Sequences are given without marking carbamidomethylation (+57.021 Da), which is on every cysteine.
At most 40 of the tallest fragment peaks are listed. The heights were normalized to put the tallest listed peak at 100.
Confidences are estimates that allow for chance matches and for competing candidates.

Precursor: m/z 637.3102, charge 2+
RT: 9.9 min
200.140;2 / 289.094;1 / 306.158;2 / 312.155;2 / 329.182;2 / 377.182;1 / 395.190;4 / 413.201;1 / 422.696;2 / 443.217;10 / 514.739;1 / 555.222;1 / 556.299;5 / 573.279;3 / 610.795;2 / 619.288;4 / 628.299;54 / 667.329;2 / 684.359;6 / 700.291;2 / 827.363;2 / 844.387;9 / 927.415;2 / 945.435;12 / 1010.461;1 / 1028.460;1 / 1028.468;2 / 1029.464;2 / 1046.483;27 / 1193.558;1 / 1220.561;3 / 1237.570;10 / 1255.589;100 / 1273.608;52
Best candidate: QVTTCQLHMR
Est. probability: 0.99
Mass error: -0.7 ppm | Protein match: 4Fe-4S ferredoxin iron-sulfur binding domain protein (Amuc_0984, B2UQS8) | Residues: 84-93 | Protein's organism: Akkermansia muciniphila | Measured neutral mass: 1272.606 Da | Residues whose order the peaks leave open: M9-R10
Interpreted peaks: 628.299: prec-H2O++ | 1273.608: prec | 1046.483: y8 | 945.435: y7 | 443.217: y3 | 844.387: y6 | 684.359: y5 | 556.299: y4 | 573.279: y9++ | 306.158: y2 | 1029.464: y8-NH3 | 200.140: a2 | 312.155: b3-NH3 | 1028.468: y8-H2O | 827.363: y6-NH3 | 329.182: b3 | 667.329: y5-NH3 | 422.696: y6++ | 413.201: b4-NH3 | 289.094: int. CQ | 514.739: y8-H2O++

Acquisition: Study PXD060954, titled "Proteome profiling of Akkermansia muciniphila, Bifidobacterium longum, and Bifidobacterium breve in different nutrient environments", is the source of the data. The sample analysed here came from Akkermansia muciniphila ATCC BAA-835. Recorded for this sample: strain: ATCC BAA-835; treatment: monoculture; medium: BHI base medium; material: cell pellet; time: 24 h. Protein digestion was performed with trypsin. Recorded on timsTOF Pro.